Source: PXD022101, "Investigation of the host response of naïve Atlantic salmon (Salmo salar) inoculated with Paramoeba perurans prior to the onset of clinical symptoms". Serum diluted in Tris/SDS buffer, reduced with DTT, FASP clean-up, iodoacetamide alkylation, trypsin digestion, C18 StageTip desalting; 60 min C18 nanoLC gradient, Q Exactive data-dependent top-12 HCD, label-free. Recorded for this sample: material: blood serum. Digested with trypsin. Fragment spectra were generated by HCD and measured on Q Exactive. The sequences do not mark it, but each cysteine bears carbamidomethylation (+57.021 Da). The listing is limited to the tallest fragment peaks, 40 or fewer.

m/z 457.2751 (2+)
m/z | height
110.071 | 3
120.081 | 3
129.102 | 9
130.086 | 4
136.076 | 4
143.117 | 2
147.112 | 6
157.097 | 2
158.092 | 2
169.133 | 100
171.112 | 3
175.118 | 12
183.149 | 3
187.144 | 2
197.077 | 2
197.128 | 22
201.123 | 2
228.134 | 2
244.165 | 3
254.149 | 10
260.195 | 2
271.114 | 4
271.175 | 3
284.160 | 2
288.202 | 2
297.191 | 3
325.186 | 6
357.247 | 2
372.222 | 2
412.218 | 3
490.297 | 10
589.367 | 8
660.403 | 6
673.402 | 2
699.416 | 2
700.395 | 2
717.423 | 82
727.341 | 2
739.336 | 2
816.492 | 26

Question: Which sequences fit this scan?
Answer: PVGAVTTLR
Conf.: near certain

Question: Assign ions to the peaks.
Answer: y1 175.118 | y2 288.202 | y4 490.297 | y5 589.367 | y6 660.403 | y7 717.423 | y8 816.492 | b2 197.128 | b3 254.149 | b4 325.186 | y1-NH3 158.092 | y2-NH3 271.175 | y3-NH3 372.222 | y7-H2O 699.416 | y7-NH3 700.395 | a2 169.133 | a4 297.191 | VG-CO internal 129.102 | AV-CO internal 143.117 | VG internal 157.097 | AV internal 171.112 | VT internal 201.123 | VGA internal 228.134

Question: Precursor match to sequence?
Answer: That is an error of -4.0 ppm, since the calculated m/z is 457.2769.